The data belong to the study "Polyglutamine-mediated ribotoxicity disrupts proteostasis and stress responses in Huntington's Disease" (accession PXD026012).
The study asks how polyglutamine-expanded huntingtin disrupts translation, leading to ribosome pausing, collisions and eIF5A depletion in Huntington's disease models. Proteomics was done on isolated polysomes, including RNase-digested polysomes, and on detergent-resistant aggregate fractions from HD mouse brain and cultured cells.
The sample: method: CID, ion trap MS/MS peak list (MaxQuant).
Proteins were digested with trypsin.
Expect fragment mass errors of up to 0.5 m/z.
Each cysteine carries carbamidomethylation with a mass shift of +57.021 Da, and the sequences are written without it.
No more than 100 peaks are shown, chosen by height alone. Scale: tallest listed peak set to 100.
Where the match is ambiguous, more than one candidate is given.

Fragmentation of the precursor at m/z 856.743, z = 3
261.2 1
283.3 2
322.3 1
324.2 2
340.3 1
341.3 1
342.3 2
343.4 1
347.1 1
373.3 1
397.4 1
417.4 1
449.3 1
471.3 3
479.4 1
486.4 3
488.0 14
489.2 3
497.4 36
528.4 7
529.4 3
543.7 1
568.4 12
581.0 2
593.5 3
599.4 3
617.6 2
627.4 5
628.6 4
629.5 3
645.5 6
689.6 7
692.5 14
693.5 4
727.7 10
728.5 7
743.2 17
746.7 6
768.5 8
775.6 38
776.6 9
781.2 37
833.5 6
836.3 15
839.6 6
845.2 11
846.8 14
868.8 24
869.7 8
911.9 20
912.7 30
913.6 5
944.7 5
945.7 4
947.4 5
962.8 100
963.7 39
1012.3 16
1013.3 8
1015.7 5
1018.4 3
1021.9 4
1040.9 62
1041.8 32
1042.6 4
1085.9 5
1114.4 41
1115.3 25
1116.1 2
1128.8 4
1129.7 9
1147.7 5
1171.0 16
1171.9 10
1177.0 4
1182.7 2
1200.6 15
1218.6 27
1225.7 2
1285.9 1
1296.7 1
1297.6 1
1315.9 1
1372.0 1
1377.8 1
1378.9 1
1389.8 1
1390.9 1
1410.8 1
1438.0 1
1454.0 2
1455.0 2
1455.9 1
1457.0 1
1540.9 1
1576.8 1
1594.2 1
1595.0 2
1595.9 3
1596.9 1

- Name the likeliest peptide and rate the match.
  EVLFGVTSWGDGCGEPGKPGVYTR, 99%

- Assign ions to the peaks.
  342.3 (b_3); 471.3 (b_4-H2O); 488.0 (y_9++); 528.4 (b_5-H2O); 529.4 (b_5-H2O iso1); 581.0 (y_11++); 627.4 (b_6-H2O); 645.5 (b_6); 689.6 (y_13++); 692.5 (y_6); 693.5 (y_6 iso1); 743.2 (y_21+++); 775.6 (y_15++); 781.2 (y_22+++); 833.5 (b_8); 846.8 (b_16++); 868.8 (y_16++); 911.9 (y_17++); 962.8 (y_18++); 1012.3 (y_19++); 1040.9 (y_20++); 1114.4 (y_21++); 1171.0 (y_22++)